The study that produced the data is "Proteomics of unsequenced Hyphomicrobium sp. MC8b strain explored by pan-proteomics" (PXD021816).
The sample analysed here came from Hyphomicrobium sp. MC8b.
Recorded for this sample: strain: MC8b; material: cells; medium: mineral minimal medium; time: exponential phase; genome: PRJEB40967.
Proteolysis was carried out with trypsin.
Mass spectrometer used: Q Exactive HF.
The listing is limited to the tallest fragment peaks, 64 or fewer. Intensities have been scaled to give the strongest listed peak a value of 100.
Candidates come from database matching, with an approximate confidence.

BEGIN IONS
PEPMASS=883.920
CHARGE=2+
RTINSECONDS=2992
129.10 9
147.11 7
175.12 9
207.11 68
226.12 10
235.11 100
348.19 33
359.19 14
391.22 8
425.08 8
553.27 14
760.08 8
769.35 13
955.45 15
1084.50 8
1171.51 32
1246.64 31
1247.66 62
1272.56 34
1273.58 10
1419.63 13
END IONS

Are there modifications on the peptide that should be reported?
None to report.

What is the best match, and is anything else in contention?
1) SFLFTSESVSEGHPDK [fairly high, 90%]

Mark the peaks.
129.10  y1-H2O+
147.11  y1+
207.11  a2+
235.11  b2+
348.19  b3+
359.19  y3+
553.27  y5+
769.35  y7+
955.45  y9+
1171.51  y11+
1272.56  y12+
1419.63  y13+

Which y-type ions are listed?
y1, y3, y5, y7, y9, y11, y12 and y13.

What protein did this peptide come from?
Methionine adenosyltransferase (SAMN04488557_3453, A0A1I7NTQ4, Hyphomicrobium facile), residues 5 to 20 (shared; other genes: 1).